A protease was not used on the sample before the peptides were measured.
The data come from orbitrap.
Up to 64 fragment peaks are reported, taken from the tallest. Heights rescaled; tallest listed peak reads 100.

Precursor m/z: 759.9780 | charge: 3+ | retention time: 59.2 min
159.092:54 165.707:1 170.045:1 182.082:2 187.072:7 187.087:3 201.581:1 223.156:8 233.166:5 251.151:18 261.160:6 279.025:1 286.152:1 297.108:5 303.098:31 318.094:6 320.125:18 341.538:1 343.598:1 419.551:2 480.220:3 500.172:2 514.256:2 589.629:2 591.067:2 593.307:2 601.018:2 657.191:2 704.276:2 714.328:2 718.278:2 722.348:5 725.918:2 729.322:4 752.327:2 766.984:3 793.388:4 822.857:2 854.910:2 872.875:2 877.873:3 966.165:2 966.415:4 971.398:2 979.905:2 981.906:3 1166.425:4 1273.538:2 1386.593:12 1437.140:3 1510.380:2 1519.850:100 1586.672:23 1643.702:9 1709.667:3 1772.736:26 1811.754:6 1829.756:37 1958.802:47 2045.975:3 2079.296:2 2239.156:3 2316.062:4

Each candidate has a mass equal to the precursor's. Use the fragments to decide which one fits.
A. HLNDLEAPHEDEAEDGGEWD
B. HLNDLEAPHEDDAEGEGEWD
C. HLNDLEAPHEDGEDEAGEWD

B fits best. Number of matched b and y ions: 11 for A, 15 for B and 12 for C.

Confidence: confident, 99%
Explained peaks: 159.09 is immonium W; 1958.80 is b18; 1829.76 is b17; 1772.74 is b16; 1586.67 is b14; 251.15 is b2; 320.13 is y2; 1386.59 is b12; 1643.70 is b15; 223.16 is a2; 187.07 is internal-DA; 1811.75 is b17-18; 722.35 is b6; 729.32 is b13^2; 793.39 is b7; 480.22 is b4; 877.87 is b16-18^2; 979.91 is b18^2; 971.40 is b18-17^2; 593.31 is b5; 514.26 is b9^2